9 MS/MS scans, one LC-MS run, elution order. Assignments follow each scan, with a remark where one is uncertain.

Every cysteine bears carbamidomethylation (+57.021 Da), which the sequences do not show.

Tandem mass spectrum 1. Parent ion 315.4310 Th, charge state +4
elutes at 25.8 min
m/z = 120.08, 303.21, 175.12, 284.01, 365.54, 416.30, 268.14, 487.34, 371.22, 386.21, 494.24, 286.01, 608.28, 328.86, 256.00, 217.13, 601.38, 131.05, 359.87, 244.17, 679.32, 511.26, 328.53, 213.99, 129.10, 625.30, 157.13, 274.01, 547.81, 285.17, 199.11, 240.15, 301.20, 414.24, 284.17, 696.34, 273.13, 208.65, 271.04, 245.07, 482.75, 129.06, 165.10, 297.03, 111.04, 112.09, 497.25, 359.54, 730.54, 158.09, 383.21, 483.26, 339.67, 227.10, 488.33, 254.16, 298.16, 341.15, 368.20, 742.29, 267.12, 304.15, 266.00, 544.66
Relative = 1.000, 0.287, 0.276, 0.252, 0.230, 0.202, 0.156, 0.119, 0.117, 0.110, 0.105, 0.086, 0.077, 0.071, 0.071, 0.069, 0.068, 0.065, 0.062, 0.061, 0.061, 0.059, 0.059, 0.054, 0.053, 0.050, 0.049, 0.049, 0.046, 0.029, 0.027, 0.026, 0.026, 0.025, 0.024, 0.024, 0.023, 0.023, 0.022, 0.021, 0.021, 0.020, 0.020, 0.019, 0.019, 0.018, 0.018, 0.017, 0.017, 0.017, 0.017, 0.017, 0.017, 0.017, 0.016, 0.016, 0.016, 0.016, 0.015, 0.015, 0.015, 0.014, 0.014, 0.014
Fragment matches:
| m/z | ion |
|---|---|
| 175.12 | y1 |
| 303.21 | y2 |
| 416.30 | y3 |
| 208.65 | y3^2 |
| 487.34 | y4 |
| 244.17 | y4^2 |
| 601.38 | y5 |
| 301.20 | y5^2 |
| 414.24 | y7^2 |
| 328.53 | y8^3 |
| 371.22 | y9^3 |
| 158.09 | y1-NH3 |
| 547.81 | y9-NH3^2 |
| 199.11 | internal PE-CO |
| 227.10 | internal PE |
| 254.16 | internal RP |
| 285.17 | internal QR |
| 341.15 | internal PEN |
| 511.26 | internal QRPE |
| 112.09 | R-NH3 immonium |
| 120.08 | F immonium |
| 328.86 | y8^3 13C |
Candidate peptides:
#1 FQRPENALKR 99%
PTMs: none; Theoretical neutral mass: 1257.6942 Da; Bonds covered: 8 of 9

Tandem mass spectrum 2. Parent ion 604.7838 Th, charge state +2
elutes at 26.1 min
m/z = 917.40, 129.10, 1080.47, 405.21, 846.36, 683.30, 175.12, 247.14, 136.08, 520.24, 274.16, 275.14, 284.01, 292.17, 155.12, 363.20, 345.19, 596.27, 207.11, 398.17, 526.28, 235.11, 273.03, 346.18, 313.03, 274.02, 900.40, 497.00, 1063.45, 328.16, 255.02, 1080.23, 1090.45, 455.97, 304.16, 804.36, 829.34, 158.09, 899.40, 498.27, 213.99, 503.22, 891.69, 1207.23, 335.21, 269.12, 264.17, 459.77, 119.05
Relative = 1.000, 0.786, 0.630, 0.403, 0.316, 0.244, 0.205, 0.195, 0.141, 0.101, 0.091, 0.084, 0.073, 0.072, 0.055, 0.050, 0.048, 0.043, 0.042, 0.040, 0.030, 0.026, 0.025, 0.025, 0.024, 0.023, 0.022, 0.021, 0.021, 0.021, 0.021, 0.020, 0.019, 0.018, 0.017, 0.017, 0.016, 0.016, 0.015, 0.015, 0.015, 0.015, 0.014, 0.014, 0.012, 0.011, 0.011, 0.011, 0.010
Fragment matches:
| m/z | ion |
|---|---|
| 175.12 | y1 |
| 304.16 | y2 |
| 405.21 | y3 |
| 520.24 | y4 |
| 683.30 | y5 |
| 846.36 | y6 |
| 917.40 | y7 |
| 1080.47 | y8 |
| 292.17 | b2 |
| 363.20 | b3 |
| 804.36 | b6 |
| 158.09 | y1-NH3 |
| 829.34 | y6-NH3 |
| 1063.45 | y8-NH3 |
| 274.16 | b2-H2O |
| 275.14 | b2-NH3 |
| 345.19 | b3-H2O |
| 346.18 | b3-NH3 |
| 264.17 | a2 |
| 335.21 | a3 |
| 596.27 | precursor-NH3^2 |
| 207.11 | internal YA-CO |
| 235.11 | internal YA |
| 398.17 | internal YAY |
| 136.08 | Y immonium |
Candidate peptides:
#1 KYAYYDTER 99%
PTMs: none; Theoretical neutral mass: 1207.5510 Da; Bonds covered: 8 of 8

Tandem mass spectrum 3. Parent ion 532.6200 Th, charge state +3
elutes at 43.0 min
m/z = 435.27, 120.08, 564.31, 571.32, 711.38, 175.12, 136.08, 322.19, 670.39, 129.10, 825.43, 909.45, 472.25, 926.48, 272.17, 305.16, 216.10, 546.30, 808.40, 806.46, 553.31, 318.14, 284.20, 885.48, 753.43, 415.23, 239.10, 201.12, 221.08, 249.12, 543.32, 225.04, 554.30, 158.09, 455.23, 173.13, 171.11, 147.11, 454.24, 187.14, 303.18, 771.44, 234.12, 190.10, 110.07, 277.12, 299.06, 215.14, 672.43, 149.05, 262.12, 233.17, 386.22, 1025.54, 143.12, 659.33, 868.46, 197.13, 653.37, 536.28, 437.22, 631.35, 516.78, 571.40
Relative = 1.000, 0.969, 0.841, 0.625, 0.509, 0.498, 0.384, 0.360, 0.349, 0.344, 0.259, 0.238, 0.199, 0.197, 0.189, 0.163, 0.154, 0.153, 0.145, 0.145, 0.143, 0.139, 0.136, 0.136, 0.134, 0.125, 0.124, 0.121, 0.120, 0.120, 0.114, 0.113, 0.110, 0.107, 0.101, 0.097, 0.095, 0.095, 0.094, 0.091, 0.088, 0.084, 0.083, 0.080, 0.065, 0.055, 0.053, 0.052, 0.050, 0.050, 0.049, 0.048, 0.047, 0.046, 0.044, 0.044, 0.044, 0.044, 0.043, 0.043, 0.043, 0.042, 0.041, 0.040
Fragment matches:
| m/z | ion |
|---|---|
| 175.12 | y1 |
| 322.19 | y2 |
| 435.27 | y3 |
| 564.31 | y4 |
| 711.38 | y5 |
| 825.43 | y6 |
| 926.48 | y7 |
| 1025.54 | y8 |
| 415.23 | b4 |
| 472.25 | b5 |
| 571.32 | b6 |
| 670.39 | b7 |
| 771.44 | b8 |
| 386.22 | b8^2 |
| 885.48 | b9 |
| 516.78 | b10^2 |
| 158.09 | y1-NH3 |
| 305.16 | y2-NH3 |
| 546.30 | y4-H2O |
| 808.40 | y6-NH3 |
| 909.45 | y7-NH3 |
| 454.24 | b5-H2O |
| 455.23 | b5-NH3 |
| 553.31 | b6-H2O |
| 554.30 | b6-NH3 |
| 753.43 | b8-H2O |
| 868.46 | b9-NH3 |
| 543.32 | a6 |
| 173.13 | internal VT-CO |
| 201.12 | internal VT |
| 216.10 | internal TN |
| 234.12 | internal NF-CO |
| 249.12 | internal FE-CO |
| 262.12 | internal NF |
| 277.12 | internal FE |
| 120.08 | F immonium |
Candidate peptides:
#1 KGTQGVVTNFEIFR 90%
PTMs: none; Theoretical neutral mass: 1594.8467 Da; Bonds covered: 10 of 13

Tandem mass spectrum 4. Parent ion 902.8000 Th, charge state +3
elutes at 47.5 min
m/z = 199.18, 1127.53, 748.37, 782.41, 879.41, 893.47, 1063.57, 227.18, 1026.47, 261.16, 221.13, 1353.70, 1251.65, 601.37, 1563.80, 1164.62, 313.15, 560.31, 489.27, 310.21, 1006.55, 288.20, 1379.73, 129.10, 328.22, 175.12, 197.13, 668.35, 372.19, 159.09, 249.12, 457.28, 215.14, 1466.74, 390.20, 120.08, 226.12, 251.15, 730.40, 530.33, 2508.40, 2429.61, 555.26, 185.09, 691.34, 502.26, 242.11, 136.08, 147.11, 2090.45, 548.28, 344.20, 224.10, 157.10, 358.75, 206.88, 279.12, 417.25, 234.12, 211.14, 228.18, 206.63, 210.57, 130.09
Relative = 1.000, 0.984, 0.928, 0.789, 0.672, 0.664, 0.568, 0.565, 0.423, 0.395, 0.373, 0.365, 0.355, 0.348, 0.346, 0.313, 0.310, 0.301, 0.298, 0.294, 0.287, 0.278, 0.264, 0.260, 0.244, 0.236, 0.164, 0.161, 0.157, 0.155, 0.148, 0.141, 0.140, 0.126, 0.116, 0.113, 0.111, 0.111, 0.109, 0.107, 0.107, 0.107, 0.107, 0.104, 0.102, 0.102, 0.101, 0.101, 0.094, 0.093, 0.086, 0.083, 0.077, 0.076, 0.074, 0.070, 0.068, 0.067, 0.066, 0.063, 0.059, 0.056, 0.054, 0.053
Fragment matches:
| m/z | ion |
|---|---|
| 147.11 | y1 |
| 261.16 | y2 |
| 390.20 | y3 |
| 489.27 | y4 |
| 560.31 | y5 |
| 691.34 | y6 |
| 748.37 | y7 |
| 879.41 | y8 |
| 1026.47 | y9 |
| 1127.53 | y10 |
| 1353.70 | y12 |
| 227.18 | b2 |
| 129.10 | y1-H2O |
| 130.09 | y1-NH3 |
| 372.19 | y3-H2O |
| 555.26 | y10-H2O^2 |
| 199.18 | a2 |
| 197.13 | internal LT-H2O |
| 215.14 | internal LT |
| 221.13 | internal TF-CO |
| 249.12 | internal TF |
| 251.15 | internal LH |
| 279.12 | internal FM |
| 310.21 | internal LLT-H2O |
| 328.22 | internal LLT |
| 120.08 | F immonium |
Candidate peptides:
#1 LLHEQNMAKMRLLTFMGMAVENK selected as M+1 90%
PTMs: none; Theoretical neutral mass: 2704.3685 Da; Bonds covered: 12 of 22

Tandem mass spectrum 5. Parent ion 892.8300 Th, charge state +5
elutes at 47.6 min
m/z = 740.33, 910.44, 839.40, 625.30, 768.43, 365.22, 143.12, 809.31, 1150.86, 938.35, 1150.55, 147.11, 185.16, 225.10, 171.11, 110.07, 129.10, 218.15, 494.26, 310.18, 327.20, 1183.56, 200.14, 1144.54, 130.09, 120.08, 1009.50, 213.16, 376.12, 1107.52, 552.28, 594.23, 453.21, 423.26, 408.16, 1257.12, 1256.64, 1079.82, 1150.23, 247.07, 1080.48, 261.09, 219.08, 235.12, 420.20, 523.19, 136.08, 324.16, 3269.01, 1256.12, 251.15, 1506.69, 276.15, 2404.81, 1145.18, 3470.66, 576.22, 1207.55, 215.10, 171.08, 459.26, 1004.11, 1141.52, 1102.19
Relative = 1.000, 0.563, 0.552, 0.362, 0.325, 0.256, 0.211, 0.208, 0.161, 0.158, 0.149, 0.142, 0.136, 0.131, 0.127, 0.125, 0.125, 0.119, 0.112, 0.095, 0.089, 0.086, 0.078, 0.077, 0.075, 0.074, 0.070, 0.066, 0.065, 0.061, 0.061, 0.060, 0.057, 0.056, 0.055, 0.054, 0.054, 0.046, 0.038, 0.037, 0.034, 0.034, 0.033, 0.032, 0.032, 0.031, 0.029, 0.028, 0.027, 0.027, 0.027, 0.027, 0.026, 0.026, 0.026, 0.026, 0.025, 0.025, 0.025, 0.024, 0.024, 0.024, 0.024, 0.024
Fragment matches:
| m/z | ion |
|---|---|
| 147.11 | y1 |
| 218.15 | y2 |
| 365.22 | y3 |
| 494.26 | y4 |
| 625.30 | y5 |
| 740.33 | y6 |
| 839.40 | y7 |
| 420.20 | y7^2 |
| 910.44 | y8 |
| 1009.50 | y9 |
| 129.10 | y1-H2O |
| 130.09 | y1-NH3 |
| 200.14 | y2-H2O |
| 143.12 | internal IG-CO |
| 171.11 | internal IG |
| 185.16 | internal VI-CO |
| 213.16 | internal VI |
| 215.10 | internal VD |
| 219.08 | internal DM-CO |
| 225.10 | internal HS |
| 235.12 | internal PH |
| 247.07 | internal DM |
| 261.09 | internal ME |
| 324.16 | internal HSV |
| 376.12 | internal DME |
| 408.16 | internal MEF |
| 453.21 | internal HSVE |
| 523.19 | internal DMEF |
| 110.07 | H immonium |
| 120.08 | F immonium |
Candidate peptides:
#1 RVIGTLLGTVDKHSVEVTNCFSVPHN[Deamidated]ESEDEVAVDMEFAK 40%
#2 RVIGTLLGTVDKHSVEVTN[Deamidated]CFSVPHNESEDEVAVDMEFAK 35%
#3 RVIGTLLGTVDKHSVEVTNCFSVPHNESEDEVAVDMEFAK selected as M+1 15%

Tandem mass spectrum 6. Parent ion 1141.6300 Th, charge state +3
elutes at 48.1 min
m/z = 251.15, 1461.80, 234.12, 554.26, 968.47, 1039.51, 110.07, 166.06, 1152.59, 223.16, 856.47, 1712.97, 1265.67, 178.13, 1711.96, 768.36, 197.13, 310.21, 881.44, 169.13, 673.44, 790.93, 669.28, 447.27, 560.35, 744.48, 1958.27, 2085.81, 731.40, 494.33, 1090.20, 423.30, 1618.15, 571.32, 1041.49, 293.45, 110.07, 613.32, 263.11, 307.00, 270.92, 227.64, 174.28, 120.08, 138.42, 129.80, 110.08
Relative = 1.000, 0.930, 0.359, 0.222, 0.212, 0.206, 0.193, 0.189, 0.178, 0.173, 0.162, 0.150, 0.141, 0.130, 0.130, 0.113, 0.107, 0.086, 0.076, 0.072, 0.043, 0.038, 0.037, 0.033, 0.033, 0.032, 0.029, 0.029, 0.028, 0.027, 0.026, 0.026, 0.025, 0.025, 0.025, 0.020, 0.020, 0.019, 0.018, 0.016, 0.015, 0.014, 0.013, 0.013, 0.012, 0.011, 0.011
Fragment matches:
| m/z | ion |
|---|---|
| 554.26 | y4 |
| 669.28 | y5 |
| 768.36 | y6 |
| 881.44 | y7 |
| 968.47 | y8 |
| 1039.51 | y9 |
| 1152.59 | y10 |
| 1265.67 | y11 |
| 1461.80 | y13 |
| 731.40 | y13^2 |
| 856.47 | y15^2 |
| 1711.96 | b17 |
| 790.93 | y14-H2O^2 |
| 169.13 | internal PV-CO |
| 197.13 | internal PV |
| 223.16 | internal LH-CO |
| 251.15 | internal LH |
| 310.21 | internal PVI |
| 423.30 | internal PVIL |
| 447.27 | internal LHPV |
| 494.33 | internal PVILA |
| 110.07 | H immonium |
| 120.08 | F immonium |
| 1712.97 | b17 13C |
Candidate peptides:
#1 [Carbamyl]-LPGPALPGPFPGGRVVRLHPVILASIVDSYER 90%
PTMs: carbamylation on the N-terminus; Theoretical neutral mass: 3421.8987 Da; Bonds covered: 10 of 31

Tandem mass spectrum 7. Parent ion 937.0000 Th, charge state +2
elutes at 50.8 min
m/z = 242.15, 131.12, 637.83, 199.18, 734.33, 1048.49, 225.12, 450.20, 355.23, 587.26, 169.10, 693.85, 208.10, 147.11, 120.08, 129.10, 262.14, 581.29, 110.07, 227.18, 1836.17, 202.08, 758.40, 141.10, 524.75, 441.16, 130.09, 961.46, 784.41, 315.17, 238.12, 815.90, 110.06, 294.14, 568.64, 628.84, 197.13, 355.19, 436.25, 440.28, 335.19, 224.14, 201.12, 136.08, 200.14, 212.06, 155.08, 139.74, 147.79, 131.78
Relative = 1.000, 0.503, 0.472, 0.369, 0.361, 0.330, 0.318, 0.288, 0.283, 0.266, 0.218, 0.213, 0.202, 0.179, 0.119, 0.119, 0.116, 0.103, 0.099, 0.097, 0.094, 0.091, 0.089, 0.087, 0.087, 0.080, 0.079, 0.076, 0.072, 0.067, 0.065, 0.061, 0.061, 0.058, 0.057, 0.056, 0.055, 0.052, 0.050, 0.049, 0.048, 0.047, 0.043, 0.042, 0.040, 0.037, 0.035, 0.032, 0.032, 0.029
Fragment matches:
| m/z | ion |
|---|---|
| 147.11 | y1 |
| 262.14 | y2 |
| 450.20 | y4 |
| 587.26 | y5 |
| 734.33 | y6 |
| 961.46 | y8 |
| 1048.49 | y9 |
| 524.75 | y9^2 |
| 581.29 | y10^2 |
| 637.83 | y11^2 |
| 201.12 | b2 |
| 129.10 | y1-H2O |
| 130.09 | y1-NH3 |
| 315.17 | internal LSN |
| 110.07 | H immonium |
| 120.08 | F immonium |
Candidate peptides:
#1 SLRLQ[Deamidated]LLSNLFHGMDK 60%
#2 SLRLQLLSNLFHGMDK selected as M+1 30%

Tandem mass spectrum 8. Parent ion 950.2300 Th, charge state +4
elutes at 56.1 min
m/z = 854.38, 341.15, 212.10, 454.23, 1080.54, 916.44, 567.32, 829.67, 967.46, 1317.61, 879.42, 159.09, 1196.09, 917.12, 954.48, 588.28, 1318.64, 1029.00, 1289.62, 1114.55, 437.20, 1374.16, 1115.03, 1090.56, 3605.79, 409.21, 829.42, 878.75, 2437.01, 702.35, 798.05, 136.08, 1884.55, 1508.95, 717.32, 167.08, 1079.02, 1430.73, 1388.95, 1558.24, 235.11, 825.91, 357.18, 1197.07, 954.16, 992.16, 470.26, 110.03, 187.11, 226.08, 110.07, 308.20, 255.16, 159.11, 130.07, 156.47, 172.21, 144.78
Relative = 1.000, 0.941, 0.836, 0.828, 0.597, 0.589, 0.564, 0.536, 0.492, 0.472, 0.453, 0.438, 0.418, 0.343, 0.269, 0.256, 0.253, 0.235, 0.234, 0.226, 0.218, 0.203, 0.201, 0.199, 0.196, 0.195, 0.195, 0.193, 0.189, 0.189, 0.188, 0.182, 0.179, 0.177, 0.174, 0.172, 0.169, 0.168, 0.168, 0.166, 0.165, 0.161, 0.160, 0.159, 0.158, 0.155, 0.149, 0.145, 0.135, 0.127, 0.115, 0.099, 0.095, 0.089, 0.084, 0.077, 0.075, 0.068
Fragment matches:
| m/z | ion |
|---|---|
| 588.28 | y4 |
| 717.32 | y5 |
| 854.38 | y6 |
| 967.46 | y7 |
| 1080.54 | y8 |
| 702.35 | y11^2 |
| 1079.02 | y18^2 |
| 1114.55 | y19^2 |
| 1196.09 | y20^2 |
| 1317.61 | y22^2 |
| 878.75 | y22^3 |
| 1374.16 | y23^2 |
| 916.44 | y23^3 |
| 1430.73 | y24^2 |
| 954.16 | y24^3 |
| 3605.79 | b31-H2O |
| 341.15 | internal PNE |
| 454.23 | internal PNEL |
| 470.26 | internal NELI |
| 567.32 | internal PNELI |
| 110.07 | H immonium |
| 136.08 | Y immonium |
| 159.09 | W immonium |
Candidate peptides:
#1 [Acetyl]-KKVSPNELILGWYATGHDITEHSVLIHEYYSR 85%
PTMs: acetylation on the N-terminus; Theoretical neutral mass: 3796.9213 Da; Bonds covered: 12 of 31

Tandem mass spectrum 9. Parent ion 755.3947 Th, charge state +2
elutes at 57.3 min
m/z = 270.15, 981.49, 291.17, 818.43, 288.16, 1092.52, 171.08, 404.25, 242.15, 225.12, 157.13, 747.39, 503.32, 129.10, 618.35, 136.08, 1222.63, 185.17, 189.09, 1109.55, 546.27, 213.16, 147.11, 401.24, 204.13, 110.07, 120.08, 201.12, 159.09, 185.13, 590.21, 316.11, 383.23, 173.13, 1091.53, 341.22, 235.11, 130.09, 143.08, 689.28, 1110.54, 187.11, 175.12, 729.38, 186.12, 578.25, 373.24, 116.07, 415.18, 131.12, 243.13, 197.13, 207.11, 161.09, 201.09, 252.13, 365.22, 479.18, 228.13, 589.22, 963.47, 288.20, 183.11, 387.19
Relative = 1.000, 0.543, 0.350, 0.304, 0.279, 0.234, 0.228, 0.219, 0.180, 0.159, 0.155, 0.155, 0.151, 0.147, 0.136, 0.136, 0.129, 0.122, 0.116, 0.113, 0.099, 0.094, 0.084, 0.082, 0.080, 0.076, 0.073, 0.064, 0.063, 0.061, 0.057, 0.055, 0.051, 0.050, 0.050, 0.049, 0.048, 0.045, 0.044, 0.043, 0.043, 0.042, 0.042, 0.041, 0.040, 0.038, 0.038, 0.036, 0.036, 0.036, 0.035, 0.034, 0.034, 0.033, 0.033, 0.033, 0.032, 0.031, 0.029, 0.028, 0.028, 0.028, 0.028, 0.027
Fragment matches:
| m/z | ion |
|---|---|
| 147.11 | y1 |
| 204.13 | y2 |
| 291.17 | y3 |
| 404.25 | y4 |
| 503.32 | y5 |
| 618.35 | y6 |
| 747.39 | y7 |
| 818.43 | y8 |
| 981.49 | y9 |
| 1109.55 | y10 |
| 1222.63 | y11 |
| 189.09 | b2 |
| 288.16 | b3 |
| 401.24 | b4 |
| 129.10 | y1-H2O |
| 130.09 | y1-NH3 |
| 186.12 | y2-H2O |
| 187.11 | y2-NH3 |
| 729.38 | y7-H2O |
| 1091.53 | y10-H2O |
| 1092.52 | y10-NH3 |
| 546.27 | y10-H2O^2 |
| 171.08 | b2-H2O |
| 270.15 | b3-H2O |
| 383.23 | b4-H2O |
| 161.09 | a2 |
| 373.24 | a4 |
| 173.13 | internal TV-CO |
| 183.11 | internal TV-H2O |
| 185.17 | internal VL-CO |
| 201.09 | internal AE |
| 201.12 | internal TV |
| 207.11 | internal YA-CO |
| 213.16 | internal VL |
| 235.11 | internal YA |
| 242.15 | internal LQ |
| 316.11 | internal AED |
| 341.22 | internal VLQ |
| 415.18 | internal AEDV |
| 479.18 | internal YAED |
| 136.08 | Y immonium |
Candidate peptides:
#1 STVLQYAEDVLSGK 99%
PTMs: none; Theoretical neutral mass: 1508.7722 Da; Bonds covered: 12 of 13

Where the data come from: The sample was sourced from Homo sapiens. Fragmentation used: HCD.